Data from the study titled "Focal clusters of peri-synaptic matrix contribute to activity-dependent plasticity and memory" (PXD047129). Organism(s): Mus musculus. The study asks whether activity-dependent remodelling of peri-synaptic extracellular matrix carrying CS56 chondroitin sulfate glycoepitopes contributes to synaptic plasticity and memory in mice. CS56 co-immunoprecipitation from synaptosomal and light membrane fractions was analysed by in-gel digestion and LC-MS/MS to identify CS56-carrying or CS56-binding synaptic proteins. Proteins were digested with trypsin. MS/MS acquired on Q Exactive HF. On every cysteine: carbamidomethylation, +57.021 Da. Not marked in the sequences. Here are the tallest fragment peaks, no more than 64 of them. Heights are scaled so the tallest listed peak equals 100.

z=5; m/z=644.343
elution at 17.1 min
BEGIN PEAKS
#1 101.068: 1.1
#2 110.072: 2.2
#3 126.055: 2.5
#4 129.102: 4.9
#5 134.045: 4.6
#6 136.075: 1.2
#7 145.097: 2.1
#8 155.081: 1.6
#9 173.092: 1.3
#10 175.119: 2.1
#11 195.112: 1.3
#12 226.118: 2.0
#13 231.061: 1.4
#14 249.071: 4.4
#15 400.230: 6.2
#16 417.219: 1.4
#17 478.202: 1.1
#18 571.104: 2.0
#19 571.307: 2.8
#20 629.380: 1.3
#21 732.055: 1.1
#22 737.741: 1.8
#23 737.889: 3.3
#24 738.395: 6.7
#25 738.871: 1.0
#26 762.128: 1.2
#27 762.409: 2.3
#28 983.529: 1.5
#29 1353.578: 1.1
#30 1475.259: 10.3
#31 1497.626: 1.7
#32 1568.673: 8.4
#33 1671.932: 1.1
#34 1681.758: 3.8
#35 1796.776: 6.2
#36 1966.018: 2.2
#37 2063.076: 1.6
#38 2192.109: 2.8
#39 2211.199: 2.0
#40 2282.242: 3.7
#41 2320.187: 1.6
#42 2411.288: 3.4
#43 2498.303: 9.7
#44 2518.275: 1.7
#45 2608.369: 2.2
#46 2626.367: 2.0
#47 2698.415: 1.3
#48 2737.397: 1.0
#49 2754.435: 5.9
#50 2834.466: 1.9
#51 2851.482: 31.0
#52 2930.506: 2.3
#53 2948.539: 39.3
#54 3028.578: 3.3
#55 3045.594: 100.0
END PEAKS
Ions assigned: 175.119: y1, 400.230: y3, 629.380: y5, 983.529: y8, 1671.932: y15, 2211.199: y21, 737.741: y21(3+), 2282.242: y22, 2411.288: y23, 2498.303: y24, 2626.367: y25, 2754.435: y27, 2851.482: y28, 2948.539: y29, 3045.594: y30, 173.092: b2, 2608.369: y25-H2O, 2737.397: y27-NH3, 2834.466: y28-NH3, 2930.506: y29-H2O, 3028.578: y30-NH3, 155.081: b2-H2O, 145.097: a2, 195.112: internal PP, 226.118: internal PQ
Potential peptides:
- TAPPPGAQSEAPAGSARPPRPGALPEQTKPQR	probable, 90%
Modified residues: none
Elemental formula: C138H225N45O44
Bond coverage: 14 of 31
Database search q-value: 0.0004
Protein match: Polyadenylate-binding protein-interacting protein 1 (Paip1, F6Y616)
Taxon: Mus musculus
Precursor neutral mass: 3216.679 Da
Residues whose order the peaks leave open: T1-A2, G6-A7, P12-R17, P18-L24, P25-Q27, T28-K29, P30-Q31
Further peaks fit a co-eluting peptide: DDKHGSYENAVHSGALDD, 3+, precursor 643.94. Ions: 134.045: y1, 231.061: b2, 249.071: y2, 1353.578: b12, 1497.626: b14, 1568.673: b15, 1681.758: b16, 1796.776: b17